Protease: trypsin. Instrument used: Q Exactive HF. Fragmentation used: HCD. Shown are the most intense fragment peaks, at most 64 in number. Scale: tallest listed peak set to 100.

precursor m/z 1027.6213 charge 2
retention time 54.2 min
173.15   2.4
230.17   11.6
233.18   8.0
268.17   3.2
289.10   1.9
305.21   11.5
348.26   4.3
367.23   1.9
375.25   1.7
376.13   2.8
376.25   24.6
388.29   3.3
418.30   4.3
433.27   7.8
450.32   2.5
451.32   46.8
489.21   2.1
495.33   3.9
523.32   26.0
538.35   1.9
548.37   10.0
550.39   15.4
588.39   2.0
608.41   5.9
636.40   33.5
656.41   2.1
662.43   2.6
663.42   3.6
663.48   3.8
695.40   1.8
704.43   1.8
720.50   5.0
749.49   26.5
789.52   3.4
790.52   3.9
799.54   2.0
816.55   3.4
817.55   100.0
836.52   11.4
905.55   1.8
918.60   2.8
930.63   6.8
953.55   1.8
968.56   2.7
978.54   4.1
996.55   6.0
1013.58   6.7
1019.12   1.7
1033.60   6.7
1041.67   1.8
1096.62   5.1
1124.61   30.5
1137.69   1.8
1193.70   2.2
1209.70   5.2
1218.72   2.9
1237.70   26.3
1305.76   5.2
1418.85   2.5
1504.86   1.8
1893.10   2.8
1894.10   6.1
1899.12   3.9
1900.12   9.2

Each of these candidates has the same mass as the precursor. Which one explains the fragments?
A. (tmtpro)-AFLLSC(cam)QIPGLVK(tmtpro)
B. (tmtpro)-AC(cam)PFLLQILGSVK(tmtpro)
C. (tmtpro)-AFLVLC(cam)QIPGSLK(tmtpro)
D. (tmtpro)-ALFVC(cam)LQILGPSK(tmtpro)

(A)

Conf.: almost certain
Peaks accounted for: 268.17 [int IPG]; 289.10 [int C(cam)Q]; 305.21 [intact tag]; 348.26 [a1]; 367.23 [int PGLV]; 376.13 [int SC(cam)Q]; 376.25 [b1]; 451.32 [y1]; 489.21 [int LSC(cam)Q]; 495.33 [a2]; 523.32 [b2]; 550.39 [y2]; 608.41 [a3]; 636.40 [b3]; 720.50 [y4]; 749.49 [b4]; 817.55 [y5]; 836.52 [b5]; 930.63 [y6]; 968.56 [a6]; 978.54 [b6-18]; 996.55 [b6]; 1019.12 [prec-17^2]; 1041.67 [y7-17]; 1096.62 [a7]; 1124.61 [b7]; 1209.70 [a8]; 1218.72 [y8]; 1237.70 [b8]; 1305.76 [y9]; 1418.85 [y10]; 1504.86 [b11]